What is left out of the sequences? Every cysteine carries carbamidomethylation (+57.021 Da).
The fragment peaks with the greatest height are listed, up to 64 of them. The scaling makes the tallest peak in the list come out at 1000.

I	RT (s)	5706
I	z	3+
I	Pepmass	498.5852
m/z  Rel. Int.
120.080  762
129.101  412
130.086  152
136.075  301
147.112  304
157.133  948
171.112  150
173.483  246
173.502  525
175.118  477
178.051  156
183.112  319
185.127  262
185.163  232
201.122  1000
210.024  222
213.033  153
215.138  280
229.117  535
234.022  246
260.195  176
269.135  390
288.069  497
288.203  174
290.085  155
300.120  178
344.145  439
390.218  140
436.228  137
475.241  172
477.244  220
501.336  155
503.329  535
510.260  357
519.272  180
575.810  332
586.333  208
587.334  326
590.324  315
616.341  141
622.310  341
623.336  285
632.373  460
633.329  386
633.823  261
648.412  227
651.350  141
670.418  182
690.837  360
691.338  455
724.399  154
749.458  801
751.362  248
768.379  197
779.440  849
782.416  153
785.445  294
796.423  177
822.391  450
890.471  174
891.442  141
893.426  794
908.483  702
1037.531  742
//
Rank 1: ALETSVAAEFYHR
Match confidence: confident, 98%
Close rivals: n/a
PTMs: none
Mass error: +1.8 ppm
Backbone bonds with an ion: 7 of 12
From protein: Phosphatidylinositol 4,5-bisphosphate 3-kinase catalytic subunit gamma isoform (Pik3cg, Q9JHG7)
Location: 78-90
Protein's organism: Mus musculus
Residues the ladder does not order: A1-L2, E3-V6, Y11-H12
Ions assigned:
175.118 → y1
475.241 → y3
622.310 → y4
751.362 → y5
822.391 → y6
893.426 → y7
185.127 → b2
157.133 → a2
120.080 → imm. F
136.075 → imm. Y
Looks chimeric with: LDDIEEFESIRK (3+), giving y1 147.112, b2 229.117, b3 344.145, y4 503.329, y5 632.373, y6 779.440, y7 908.483, y8 1037.531

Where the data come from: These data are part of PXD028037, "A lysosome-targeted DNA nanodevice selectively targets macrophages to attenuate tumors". Material from Mus musculus was analysed. The peptides come from proteins digested with trypsin. The spectra come from Orbitrap Fusion Lumos, and fragmentation was by HCD.